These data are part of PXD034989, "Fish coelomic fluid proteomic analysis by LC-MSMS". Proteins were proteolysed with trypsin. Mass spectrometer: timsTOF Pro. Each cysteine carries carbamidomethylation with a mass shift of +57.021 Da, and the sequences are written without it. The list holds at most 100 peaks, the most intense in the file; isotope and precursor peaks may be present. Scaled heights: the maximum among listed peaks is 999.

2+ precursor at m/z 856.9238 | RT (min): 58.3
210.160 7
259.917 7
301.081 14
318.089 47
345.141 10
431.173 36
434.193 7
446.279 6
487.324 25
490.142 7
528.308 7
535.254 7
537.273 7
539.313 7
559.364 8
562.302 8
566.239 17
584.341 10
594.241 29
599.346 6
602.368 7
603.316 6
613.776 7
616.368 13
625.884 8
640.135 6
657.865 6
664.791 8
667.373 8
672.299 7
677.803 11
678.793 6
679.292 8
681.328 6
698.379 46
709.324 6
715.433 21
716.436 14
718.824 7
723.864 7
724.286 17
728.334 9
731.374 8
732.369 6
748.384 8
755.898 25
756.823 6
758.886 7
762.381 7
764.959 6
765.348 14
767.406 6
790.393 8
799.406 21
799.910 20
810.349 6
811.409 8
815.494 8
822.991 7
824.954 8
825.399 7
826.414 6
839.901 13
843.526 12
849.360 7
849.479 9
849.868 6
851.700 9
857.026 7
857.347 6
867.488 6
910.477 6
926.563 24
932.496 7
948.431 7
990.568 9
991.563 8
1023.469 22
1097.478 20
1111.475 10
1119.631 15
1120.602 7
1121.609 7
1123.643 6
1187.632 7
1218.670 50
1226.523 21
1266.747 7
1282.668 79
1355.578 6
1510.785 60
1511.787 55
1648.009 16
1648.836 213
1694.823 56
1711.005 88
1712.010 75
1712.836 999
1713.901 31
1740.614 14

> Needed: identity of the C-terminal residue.
K = lysine.

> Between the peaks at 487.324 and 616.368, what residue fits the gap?
The gap comes to 129.044. The residue that fits is glutamate (E), residue mass 129.043.

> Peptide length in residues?
Length: 14 residues.

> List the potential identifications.
DSDIYEM(ox)KVEQVLK (0.99)

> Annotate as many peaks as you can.
318.089 b3; 431.173 b4; 487.324 y4; 594.241 b5; 599.346 y5-NH3; 613.776 b10 2+; 616.368 y5; 677.803 b11 2+; 698.379 y11 2+; 715.433 y6; 716.436 y6 isotope; 718.824 b12-NH3 2+; 755.898 y12 2+; 767.406 y13-CH4SO 2+; 790.393 y13-H2O 2+; 799.406 y13 2+; 799.910 y13 2+ isotope; 843.526 y7; 926.563 y8-CH4SO; 990.568 y8; 991.563 y8 isotope; 1097.478 b9; 1218.670 y10-CH4SO; 1226.523 b10; 1282.668 y10; 1510.785 y12; 1511.787 y12 isotope; 1712.836 prec

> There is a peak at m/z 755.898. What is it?
The peak at m/z 755.898 is y12 2+: the last 12 residues (DIYEMKVEQVLK), charge 2+.

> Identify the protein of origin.
Complement C3-like (A0A8C1WWL9, Cyprinus carpio), residues 1551 to 1564 (not unique: other genes encoding it, 18).